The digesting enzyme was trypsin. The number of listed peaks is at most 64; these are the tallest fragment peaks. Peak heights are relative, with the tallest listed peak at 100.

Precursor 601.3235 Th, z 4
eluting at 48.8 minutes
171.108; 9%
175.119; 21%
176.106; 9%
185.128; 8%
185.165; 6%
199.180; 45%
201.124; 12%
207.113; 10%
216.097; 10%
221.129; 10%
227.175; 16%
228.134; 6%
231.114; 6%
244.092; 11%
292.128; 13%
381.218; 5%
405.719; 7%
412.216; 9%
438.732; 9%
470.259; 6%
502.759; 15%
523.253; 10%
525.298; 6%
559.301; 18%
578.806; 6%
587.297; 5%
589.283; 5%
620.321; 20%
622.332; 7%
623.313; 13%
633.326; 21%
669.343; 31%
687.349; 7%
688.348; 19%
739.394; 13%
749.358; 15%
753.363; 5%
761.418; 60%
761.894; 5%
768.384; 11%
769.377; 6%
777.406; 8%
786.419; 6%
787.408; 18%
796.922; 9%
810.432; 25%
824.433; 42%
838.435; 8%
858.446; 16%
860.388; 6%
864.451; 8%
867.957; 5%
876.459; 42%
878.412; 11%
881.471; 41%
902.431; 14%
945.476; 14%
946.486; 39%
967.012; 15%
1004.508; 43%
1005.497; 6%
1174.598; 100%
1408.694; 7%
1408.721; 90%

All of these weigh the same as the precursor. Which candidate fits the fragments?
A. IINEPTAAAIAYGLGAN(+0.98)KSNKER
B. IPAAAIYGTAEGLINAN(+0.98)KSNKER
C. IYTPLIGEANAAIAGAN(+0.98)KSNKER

IINEPTAAAIAYGLGAN(+0.98)KSNKER, listed as A. Matches among the b and y ions: 20 for A, 7 for B and 8 for C.

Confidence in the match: confident
Peaks accounted for:
y1 175.119
internal-AI 185.128
a2 199.180
internal-NE-CO 216.097
b2 227.175
internal-IN 228.134
internal-NE 244.092
internal-AYG 292.128
y6^2 381.218
internal-PTAAA 412.216
y7^2 438.732
b4 470.259
y9^2 502.759
y10^2 559.301
y11-H2O^2 578.806
y5 633.326
y12^2 669.343
b7 739.394
y6 761.418
y15^2 796.922
b8 810.432
y7-H2O 858.446
b9-NH3 864.451
y17^2 867.957
y7 876.459
b9 881.471
y19^2 967.012
y9 1004.508
y11 1174.598
y13 1408.721